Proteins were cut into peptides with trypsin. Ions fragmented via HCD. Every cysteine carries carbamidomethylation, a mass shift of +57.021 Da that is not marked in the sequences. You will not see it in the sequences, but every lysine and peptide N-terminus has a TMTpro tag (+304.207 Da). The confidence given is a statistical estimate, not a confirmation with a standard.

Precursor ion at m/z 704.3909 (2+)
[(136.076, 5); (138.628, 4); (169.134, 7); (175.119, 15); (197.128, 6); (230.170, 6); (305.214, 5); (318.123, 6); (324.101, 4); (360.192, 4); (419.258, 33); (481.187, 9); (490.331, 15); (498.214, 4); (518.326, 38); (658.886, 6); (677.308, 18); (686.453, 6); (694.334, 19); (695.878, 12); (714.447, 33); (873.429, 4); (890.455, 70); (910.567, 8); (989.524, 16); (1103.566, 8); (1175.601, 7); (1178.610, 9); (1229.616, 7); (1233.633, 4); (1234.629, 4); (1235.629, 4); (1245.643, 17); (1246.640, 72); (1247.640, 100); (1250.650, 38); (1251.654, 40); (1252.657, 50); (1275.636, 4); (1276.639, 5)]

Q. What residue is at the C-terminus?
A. R, arginine.

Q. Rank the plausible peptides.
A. NVPVPVYCR (confidence 0.99)

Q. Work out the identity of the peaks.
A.
136.076  Imm-Y
169.134  internal VP-CO
175.119  y1
197.128  internal VP
305.214  tag ion
318.123  y2-NH3
324.101  internal YC
360.192  internal PVY
419.258  b1
481.187  y3-NH3
490.331  a2
498.214  y3
518.326  b2
677.308  y5-NH3
686.453  a4
694.334  y5
695.878  precursor-NH3^2+
714.447  b4
873.429  y7-NH3
890.455  y7
910.567  b6
989.524  y8

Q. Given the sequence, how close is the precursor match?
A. From the calculated m/z, 704.3905, an error of +0.5 ppm follows.

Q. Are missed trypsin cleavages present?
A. Missed cleavages: none.